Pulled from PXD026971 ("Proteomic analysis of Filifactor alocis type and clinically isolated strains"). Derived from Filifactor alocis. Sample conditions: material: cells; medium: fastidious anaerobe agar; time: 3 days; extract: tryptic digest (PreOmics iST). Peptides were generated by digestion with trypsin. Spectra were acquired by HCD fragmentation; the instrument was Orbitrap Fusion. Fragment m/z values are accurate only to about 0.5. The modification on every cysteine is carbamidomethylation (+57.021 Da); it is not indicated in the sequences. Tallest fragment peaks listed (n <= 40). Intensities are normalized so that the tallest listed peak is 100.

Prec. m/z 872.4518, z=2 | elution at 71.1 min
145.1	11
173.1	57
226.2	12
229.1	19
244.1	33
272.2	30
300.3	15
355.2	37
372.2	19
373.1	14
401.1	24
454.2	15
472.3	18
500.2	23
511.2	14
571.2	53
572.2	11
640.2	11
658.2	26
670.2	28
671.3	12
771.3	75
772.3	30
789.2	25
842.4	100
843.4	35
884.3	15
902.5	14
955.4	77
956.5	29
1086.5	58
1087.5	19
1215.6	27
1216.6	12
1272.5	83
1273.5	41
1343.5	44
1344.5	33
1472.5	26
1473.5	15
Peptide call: TAVEAGEMLATVAQQPK - confident
Monoisotopic mass: 1742.8873 Da | Precursor error: +1.0 ppm | Intensity explained: 93% | Bonds covered: 13 of 16 | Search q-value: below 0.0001 | From protein: Sugar-binding domain protein (HMPREF0389_00295, D6GRT9) | Position in protein: 257-273 | Protein's organism: Filifactor alocis | Precursor neutral mass: 1742.889 Da | Stretches of unproven order: T1-A2, Q15-K17
Labelled peaks: 145.1 is a2, 173.1 is b2, 226.2 is y2-H2O, 244.1 is y2 or a3, 272.2 is b3, 372.2 is y3, 401.1 is b4, 454.2 is b5-H2O, 472.3 is b5, 500.2 is y4, 511.2 is b6-H2O, 571.2 is y5, 572.2 is y5 isotope, 640.2 is b7-H2O, 658.2 is b7, 670.2 is y6, 671.3 is y6 isotope, 771.3 is y7, 772.3 is y7 isotope, 789.2 is b8, 842.4 is y8, 843.4 is y8 isotope, 884.3 is b9-H2O, 902.5 is b9, 955.4 is y9, 956.5 is y9 isotope, 1086.5 is y10, 1087.5 is y10 isotope, 1215.6 is y11, 1216.6 is y11 isotope, 1272.5 is y12, 1273.5 is y12 isotope, 1343.5 is y13, 1344.5 is y13 isotope, 1472.5 is y14, 1473.5 is y14 isotope